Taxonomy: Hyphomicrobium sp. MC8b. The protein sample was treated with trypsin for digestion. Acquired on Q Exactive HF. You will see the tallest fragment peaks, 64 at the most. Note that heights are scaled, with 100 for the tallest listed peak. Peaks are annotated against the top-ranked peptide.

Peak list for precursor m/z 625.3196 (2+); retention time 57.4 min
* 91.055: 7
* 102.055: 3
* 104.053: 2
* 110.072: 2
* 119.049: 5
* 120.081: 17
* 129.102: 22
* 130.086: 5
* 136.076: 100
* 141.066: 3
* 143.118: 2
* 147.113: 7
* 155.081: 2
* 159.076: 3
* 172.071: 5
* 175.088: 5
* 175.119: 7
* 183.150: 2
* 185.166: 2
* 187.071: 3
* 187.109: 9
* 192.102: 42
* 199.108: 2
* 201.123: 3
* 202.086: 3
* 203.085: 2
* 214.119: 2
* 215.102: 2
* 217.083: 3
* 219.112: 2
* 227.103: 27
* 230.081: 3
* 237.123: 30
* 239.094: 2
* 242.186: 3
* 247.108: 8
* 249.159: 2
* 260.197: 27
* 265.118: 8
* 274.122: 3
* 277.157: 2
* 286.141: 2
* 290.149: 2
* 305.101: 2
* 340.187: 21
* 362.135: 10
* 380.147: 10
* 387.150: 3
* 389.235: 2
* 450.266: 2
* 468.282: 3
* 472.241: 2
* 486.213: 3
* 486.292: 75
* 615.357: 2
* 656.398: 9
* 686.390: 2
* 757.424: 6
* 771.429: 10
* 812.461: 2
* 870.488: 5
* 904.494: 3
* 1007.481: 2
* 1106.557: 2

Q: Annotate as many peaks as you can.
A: 147.113 = y(1) +K, 260.197 = y(2) +L, 389.235 = y(3) +E, 486.292 = y(4) +P, 656.398 = y(6) +GI, 771.429 = y(7) +D, 870.488 = y(8) +V, 265.118 = b(2) +YT, 380.147 = b(3) +D, 129.102 = y(1)-H2O, 130.086 = y(1)-NH3, 242.186 = y(2)-H2O, 468.282 = y(4)-H2O, 247.108 = b(2)-H2O, 362.135 = b(3)-H2O, 237.123 = a(2), 187.109 = internal DV-CO, 199.108 = internal PE-CO, 215.102 = internal DV, 217.083 = internal TD, 227.103 = internal PE, 286.141 = internal DGI, 340.187 = internal IPE, 387.150 = internal DVDG, 102.055 = E immonium, 136.076 = Y immonium

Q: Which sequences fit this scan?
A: YTDVDGIPELK (99%)

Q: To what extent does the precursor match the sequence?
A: Calculation gives m/z 625.3192, hence an error of +0.7 ppm.

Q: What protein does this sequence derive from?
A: aspartate transaminase (SAMN04488557_0821, A0A1I7MZB9, Hyphomicrobium facile), residues 64 to 74 (shared; other genes: 1).

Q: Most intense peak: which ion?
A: The peak at m/z 136.076 is the ion Y immonium, which here means the immonium ion of tyrosine.